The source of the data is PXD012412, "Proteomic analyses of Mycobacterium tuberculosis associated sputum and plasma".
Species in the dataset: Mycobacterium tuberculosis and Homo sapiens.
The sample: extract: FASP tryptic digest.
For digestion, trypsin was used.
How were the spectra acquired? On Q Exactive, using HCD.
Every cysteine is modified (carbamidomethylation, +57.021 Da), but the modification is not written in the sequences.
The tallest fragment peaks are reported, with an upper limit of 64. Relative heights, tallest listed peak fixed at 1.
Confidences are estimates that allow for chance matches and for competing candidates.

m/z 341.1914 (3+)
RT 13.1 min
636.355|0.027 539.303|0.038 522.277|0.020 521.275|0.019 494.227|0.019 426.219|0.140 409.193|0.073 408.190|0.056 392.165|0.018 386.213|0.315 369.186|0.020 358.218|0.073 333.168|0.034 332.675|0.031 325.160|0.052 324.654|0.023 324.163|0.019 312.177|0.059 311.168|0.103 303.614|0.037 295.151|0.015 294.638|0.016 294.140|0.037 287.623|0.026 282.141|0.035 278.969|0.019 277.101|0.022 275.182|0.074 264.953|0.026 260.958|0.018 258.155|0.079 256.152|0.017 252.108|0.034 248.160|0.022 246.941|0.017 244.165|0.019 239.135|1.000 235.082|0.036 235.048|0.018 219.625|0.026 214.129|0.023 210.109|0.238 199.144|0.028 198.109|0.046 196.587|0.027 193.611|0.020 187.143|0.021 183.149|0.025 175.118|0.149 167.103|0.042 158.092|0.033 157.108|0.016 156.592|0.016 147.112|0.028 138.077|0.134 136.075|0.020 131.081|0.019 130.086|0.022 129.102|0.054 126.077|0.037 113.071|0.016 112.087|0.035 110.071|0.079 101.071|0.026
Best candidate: RTQPLNHR - near certain
Molecular formula: C42H72N18O12
Calculated mass: 1020.5577 Da
Precursor error: -5.2 ppm
Cleavages seen: 6 of 7
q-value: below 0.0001
Residues whose order the peaks leave open: R1-T2
Peak labels:
* 386.21 = b3
* 175.12 = y1
* 426.22 = y3
* 110.07 = imm H
* 258.16 = b2
* 358.22 = a3
* 409.19 = y3-NH3
* 312.18 = y2
* 539.30 = y4
* 112.09 = imm R-NH3
* 158.09 = y1-NH3
* 636.36 = y5
* 101.07 = imm Q
* 369.19 = b3-NH3
* 193.61 = b3 2+
* 522.28 = y4-NH3
* 157.11 = y1-H2O
* 156.59 = y2 2+
* 295.15 = y2-NH3